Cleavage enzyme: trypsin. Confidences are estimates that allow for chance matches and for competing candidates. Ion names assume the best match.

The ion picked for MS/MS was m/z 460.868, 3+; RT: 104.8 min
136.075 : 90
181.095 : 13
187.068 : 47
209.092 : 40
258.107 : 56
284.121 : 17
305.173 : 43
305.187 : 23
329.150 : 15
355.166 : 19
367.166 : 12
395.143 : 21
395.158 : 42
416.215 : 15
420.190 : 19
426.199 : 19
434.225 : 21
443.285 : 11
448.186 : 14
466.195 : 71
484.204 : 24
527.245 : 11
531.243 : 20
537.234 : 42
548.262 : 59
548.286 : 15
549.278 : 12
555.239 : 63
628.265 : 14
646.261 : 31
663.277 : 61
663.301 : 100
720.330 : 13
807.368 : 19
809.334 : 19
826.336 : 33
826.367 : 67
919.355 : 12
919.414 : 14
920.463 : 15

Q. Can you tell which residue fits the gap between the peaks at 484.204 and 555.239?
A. A difference of 71.035 is observed; it matches alanine (A), residue mass 71.037.

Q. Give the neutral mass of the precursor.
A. 1379.582 Da, where the mass equals 3 times (m/z − 1.00728).

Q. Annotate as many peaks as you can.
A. 136.075 immonium Y | 209.092 b2-H2O | 258.107 int(GEA) | 284.121 b3 | 305.187 y3 | 395.158 b4-H2O | 416.215 y4-H2O | 426.199 int(PGEAA) | 434.225 y4 | 466.195 b5-H2O | 484.204 b5 | 527.245 a6 | 531.243 y5-NH3 | 537.234 b6-H2O | 548.262 y5 | 555.239 b6 | 646.261 y6-NH3 | 663.301 y6 | 809.334 y7-NH3 | 826.367 y7

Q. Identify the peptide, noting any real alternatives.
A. {"EPGEAAYDNEGTK": "99%"}

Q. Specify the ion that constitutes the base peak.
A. Assignment for m/z 663.301: y6, i.e. the last 6 residues (DNEGTK), charge 1+.